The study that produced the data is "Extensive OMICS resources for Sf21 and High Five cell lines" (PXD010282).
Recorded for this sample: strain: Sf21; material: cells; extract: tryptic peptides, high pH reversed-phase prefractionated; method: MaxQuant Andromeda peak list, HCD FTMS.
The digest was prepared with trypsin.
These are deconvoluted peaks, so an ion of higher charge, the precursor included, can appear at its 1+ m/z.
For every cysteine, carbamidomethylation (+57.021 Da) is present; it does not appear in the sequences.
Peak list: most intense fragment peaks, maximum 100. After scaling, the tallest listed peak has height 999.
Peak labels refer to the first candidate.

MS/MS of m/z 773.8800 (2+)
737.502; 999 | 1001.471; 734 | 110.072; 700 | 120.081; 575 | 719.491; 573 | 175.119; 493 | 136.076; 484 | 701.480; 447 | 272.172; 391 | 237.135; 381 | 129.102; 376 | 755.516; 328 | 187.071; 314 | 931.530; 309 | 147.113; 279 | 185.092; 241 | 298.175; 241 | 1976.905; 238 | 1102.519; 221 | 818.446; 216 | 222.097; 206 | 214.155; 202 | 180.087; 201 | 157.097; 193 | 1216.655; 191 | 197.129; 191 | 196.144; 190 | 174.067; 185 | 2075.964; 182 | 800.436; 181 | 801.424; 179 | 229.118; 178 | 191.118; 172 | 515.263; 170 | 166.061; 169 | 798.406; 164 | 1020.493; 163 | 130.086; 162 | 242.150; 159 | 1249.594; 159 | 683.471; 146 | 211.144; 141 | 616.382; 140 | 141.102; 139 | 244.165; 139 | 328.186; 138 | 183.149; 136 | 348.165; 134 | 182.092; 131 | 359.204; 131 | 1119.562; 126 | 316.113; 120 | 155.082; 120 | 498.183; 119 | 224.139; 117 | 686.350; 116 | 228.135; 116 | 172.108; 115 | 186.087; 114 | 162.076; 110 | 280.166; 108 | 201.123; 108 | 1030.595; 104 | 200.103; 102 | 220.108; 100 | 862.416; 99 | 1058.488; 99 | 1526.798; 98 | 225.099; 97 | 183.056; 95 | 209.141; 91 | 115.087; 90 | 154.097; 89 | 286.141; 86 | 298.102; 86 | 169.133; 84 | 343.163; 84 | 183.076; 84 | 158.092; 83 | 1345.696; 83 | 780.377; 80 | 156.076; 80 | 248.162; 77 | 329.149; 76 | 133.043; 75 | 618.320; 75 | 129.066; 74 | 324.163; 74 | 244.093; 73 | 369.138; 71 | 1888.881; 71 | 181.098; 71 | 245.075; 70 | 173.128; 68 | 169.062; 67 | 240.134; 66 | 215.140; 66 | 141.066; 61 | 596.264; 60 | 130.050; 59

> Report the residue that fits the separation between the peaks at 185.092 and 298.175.
Gap 113.083: leucine or isoleucine (L/I), residue mass 113.084.

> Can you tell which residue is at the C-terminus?
It is arginine (R).

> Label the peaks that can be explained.
175.12 is y1 +R | 359.20 is y3 +PS | 686.35 is y6 +PTE | 1001.47 is y9 +PSM | 1102.52 is y10 +T | 1249.59 is y11 +F | 185.09 is b2 +SP | 298.18 is b3 +L | 158.09 is y1-17 | 280.17 is b3-18 | 157.10 is a2 | 120.08 is immonium F

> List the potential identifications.
SPLFTPSMPTEPSR, very strong

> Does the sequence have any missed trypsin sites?
Zero.